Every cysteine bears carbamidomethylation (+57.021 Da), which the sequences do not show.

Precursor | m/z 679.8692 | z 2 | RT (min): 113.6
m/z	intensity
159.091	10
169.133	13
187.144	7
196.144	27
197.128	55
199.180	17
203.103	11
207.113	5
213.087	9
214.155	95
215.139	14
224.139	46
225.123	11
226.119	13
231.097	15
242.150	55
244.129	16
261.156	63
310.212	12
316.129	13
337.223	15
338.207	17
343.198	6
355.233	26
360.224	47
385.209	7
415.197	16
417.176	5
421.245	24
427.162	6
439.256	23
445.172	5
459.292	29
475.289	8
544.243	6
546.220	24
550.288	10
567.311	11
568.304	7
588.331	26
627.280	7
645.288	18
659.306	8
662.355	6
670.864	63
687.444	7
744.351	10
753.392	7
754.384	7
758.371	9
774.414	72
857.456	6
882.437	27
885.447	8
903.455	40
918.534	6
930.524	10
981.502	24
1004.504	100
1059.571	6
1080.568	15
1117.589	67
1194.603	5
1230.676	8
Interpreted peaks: 159.091 [W immonium], 187.144 [internal-IT-CO], 197.128 [internal-IT-H2O], 203.103 [internal-TE-CO], 213.087 [internal-TE-H2O], 214.155 [a2], 215.139 [internal-IT], 224.139 [b2-H2O], 225.123 [b2-NH3], 231.097 [internal-TE], 242.150 [b2], 244.129 [y2-NH3], 261.156 [y2], 316.129 [internal-EW], 337.223 [b3-H2O], 338.207 [b3-NH3], 343.198 [y3-NH3], 355.233 [b3], 360.224 [y3], 415.197 [internal-WEV], 417.176 [internal-TEW], 427.162 [internal-EWE-H2O], 439.256 [b4-NH3], 445.172 [internal-EWE], 459.292 [y4], 544.243 [internal-EWEV], 546.220 [internal-TEWE], 550.288 [y9-H2O++], 567.311 [b5-H2O], 588.331 [y5], 670.864 [precursor-H2O++], 753.392 [b6-H2O], 754.384 [b6-NH3], 774.414 [y6], 882.437 [b7-H2O], 885.447 [y7-H2O], 903.455 [y7], 981.502 [b8-H2O], 1004.504 [y8], 1080.568 [b9-H2O], 1117.589 [y9], 1230.676 [y10]
Match: QLITEWEVVNK
Probability: 0.99
Also possible: -
Calculated monoisotopic mass: 1357.7242 Da
Precursor mass error: -0.2 ppm
Share of listed intensity explained: 83%
Bond coverage: 9 of 10
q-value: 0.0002
Protein match: 2,5-diamino-6-ribosylamino-4(3H)-pyrimidinone 5'-phosphate reductase (ribD2, O66747)
Protein positions: 212-222
Species: Aquifex aeolicus
Order not shown by the fragments: N10-K11

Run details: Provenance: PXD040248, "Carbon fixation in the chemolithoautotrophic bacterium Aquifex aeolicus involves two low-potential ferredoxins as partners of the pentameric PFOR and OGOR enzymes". Taxon: Aquifex aeolicus. Sample details: strain: VF5; material: cells; medium: SME mineral medium with thiosulfate under H2/CO2; time: late exponential phase; extract: total protein extract (5% SDS), S-Trap digestion. For digestion, trypsin was used. Run on Q Exactive, fragmented with HCD.